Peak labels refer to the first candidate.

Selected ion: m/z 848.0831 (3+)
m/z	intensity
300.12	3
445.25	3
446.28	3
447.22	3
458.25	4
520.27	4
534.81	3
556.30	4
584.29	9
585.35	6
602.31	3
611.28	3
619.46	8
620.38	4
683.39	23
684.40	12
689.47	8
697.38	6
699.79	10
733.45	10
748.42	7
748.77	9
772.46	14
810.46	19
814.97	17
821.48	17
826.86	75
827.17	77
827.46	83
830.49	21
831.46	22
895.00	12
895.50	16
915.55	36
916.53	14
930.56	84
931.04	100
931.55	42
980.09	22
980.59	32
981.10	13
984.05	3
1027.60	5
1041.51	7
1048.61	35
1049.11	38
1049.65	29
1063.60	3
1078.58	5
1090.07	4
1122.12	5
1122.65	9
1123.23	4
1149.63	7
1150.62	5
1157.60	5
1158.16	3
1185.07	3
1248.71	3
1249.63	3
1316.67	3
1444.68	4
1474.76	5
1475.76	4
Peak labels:
* 915.55 = y8
* 458.25 = y8 2+
* 1078.58 = y9 +Y
* 1149.63 = y10 +A
* 1248.71 = y11 +V
* 1474.76 = y13 +PE
* 895.00 = y16 2+ +ASR
* 930.56 = y17 2+ +A
* 980.09 = y18 2+ +V
* 1048.61 = y19 2+ +H
* 699.79 = y19 3+
* 1122.12 = y20 2+ +M[Oxidation]
* 748.77 = y20 3+
* 1157.60 = y21 2+ +A
* 772.46 = y21 3+
* 300.12 = b3 +DLA
* 447.22 = b4 +M[Oxidation]
* 584.29 = b5 +H
* 683.39 = b6 +V
* 534.81 = b10 2+
* 697.38 = b13 2+ +PEV
* 445.25 = y4-NH3
* 556.30 = a5
* 684.40 = b6 isotope
* 916.53 = y8 isotope
* 1150.62 = y10 isotope
* 1249.63 = y11 isotope
* 1475.76 = y13 isotope
Rank 1: DLAM[Oxidation]HVAASRPEVAYPEQVSAER
Certainty: 99%
Modified residues: oxidation on M4
Theoretical neutral mass: 2541.2282 Da
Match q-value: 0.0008
Measured neutral mass: 2541.227 Da
Residues whose order the peaks leave open: D1-L2, A8-R10, P11-E12, P16-R23

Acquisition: Recorded for this sample: organism: Sulfobacillus thermosulfidooxidans; strain: DSM 9293; genome: GCF_900176145.1; material: planktonic cells. The proteins underwent trypsin digestion. Instrument used: LTQ Orbitrap Elite. Fragment masses are of low resolution, good to about 0.5 m/z.